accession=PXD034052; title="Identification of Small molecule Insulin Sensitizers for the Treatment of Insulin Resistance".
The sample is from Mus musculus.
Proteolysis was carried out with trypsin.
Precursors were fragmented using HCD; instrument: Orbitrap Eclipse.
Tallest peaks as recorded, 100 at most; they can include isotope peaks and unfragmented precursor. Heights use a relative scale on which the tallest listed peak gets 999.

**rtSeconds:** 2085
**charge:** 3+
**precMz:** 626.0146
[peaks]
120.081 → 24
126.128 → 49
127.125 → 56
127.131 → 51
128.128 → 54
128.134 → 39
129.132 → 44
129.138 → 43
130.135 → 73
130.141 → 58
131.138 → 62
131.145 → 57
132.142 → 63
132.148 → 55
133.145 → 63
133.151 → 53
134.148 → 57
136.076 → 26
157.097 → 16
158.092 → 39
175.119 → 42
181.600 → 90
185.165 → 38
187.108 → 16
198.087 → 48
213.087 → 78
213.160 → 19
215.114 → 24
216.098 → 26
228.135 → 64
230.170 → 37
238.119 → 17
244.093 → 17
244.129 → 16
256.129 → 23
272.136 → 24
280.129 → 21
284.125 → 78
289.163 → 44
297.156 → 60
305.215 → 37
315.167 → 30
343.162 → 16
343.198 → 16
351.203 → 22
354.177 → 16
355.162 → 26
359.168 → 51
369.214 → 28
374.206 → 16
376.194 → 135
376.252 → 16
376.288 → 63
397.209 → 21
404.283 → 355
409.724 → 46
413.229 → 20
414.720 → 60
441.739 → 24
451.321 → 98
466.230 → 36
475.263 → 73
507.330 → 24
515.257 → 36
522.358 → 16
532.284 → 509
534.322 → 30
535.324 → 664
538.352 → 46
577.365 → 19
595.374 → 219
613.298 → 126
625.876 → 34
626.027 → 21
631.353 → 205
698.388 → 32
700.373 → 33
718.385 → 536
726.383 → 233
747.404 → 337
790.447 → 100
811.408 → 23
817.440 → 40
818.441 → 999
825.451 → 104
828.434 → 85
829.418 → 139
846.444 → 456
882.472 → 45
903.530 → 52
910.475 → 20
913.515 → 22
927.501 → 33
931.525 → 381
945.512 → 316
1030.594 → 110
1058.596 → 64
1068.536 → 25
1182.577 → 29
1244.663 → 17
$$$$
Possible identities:
1. [TMTpro]-VMPN[Deamidated]AIVQSVGVSGGR (near certain, 99%)
Elemental formula: C74[13C]7H139N21[15N]2O25S | Precursor error: +0.6 ppm | Share of listed intensity explained: 82% | Backbone bonds with an ion: 14 of 15 | Residues whose order the peaks leave open: none
Labelled peaks:
126.128: reporter
127.125: reporter
127.131: reporter
128.128: reporter
128.134: reporter
129.132: reporter
129.138: reporter
130.135: reporter
130.141: reporter
131.138: reporter
131.145: reporter
132.142: reporter
132.148: reporter
133.145: reporter
133.151: reporter
134.148: reporter
157.097: internal VG
158.092: y1-NH3
175.119: y1
185.165: internal IV-CO
187.108: internal SV
198.087: internal QS-H2O
213.087: internal PN[Deamidated]
213.160: internal IV
215.114: y2-NH3
216.098: internal QS
228.135: internal VQ
244.129: internal SVG
272.136: y3-NH3
284.125: internal PN[Deamidated]A
289.163: y3
297.156: internal VQS-H2O
305.215: intact tag
315.167: internal VQS
343.198: internal SVGV
359.168: y4-NH3
376.194: y4
376.288: a1
397.209: internal PN[Deamidated]AI
404.283: b1
414.720: y9-H2O^2+
475.263: y5
507.330: a2
515.257: y6-NH3
532.284: y6
535.324: b2
631.353: y7
700.373: y8-H2O
718.385: y8
747.404: b4
790.447: a5
818.441: b5
828.434: y9-H2O
829.418: y9-NH3
846.444: y9
903.530: a6
913.515: b6-H2O
927.501: y10-H2O
931.525: b6
945.512: y10
1030.594: b7
1058.596: y11
1244.663: y13